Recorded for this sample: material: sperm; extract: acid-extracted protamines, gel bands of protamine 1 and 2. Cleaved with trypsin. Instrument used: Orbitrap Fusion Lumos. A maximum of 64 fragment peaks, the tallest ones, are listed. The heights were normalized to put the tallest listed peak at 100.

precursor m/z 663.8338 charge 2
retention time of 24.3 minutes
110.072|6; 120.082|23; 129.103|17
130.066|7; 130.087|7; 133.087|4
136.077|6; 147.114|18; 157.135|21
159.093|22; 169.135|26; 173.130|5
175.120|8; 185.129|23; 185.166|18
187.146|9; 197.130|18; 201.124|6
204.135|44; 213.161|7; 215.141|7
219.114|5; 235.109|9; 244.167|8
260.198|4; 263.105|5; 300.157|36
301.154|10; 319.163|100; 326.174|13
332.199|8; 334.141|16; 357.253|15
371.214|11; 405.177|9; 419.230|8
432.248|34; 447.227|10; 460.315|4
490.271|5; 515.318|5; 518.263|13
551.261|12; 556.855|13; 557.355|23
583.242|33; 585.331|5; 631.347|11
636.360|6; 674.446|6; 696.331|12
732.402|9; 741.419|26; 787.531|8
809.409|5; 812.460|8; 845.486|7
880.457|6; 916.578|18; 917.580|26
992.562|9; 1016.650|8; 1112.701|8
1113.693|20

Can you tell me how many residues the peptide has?
The peptide is 12 residues long.

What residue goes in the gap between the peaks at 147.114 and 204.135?
That is a gap of 57.021, so it matches glycine (G) (residue mass 57.021).

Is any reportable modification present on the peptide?
Yes (trioxidation on C8).

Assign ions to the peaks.
y(1)+ +K (147.114) | y(2)+ +G (204.135) | y(3)+ +D (319.163) | y(4)+ +L (432.248) | y(5)+ +C(+47.98) (583.242) | y(6)+ +L (696.331) | y(7)+ +L (809.409) | y(8)+ +A (880.457) | b(2)+ +LA (185.129) | b(3)+ +D (300.157) | b(4)+ +F (447.227) | b(5)+ +A (518.263) | b(6)+ +L (631.347) | y(1)-H2O+ (129.103) | y(1)-NH3+ (130.087) | y(3)-H2O+ (301.154) | a(2)+ (157.135) | a(4)+ (419.230) | a(5)+ (490.271) | int(FA) (219.114) | int(DF-CO) (235.109) | int(DF) (263.105) | int(FAL) (332.199) | int(ADF) (334.141) | int(ADFA) (405.177) | imm(F) (120.082)

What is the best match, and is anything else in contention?
LADFALLC(+47.98)LDGK
Probability: 0.90

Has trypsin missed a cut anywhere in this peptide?
The peptide contains none.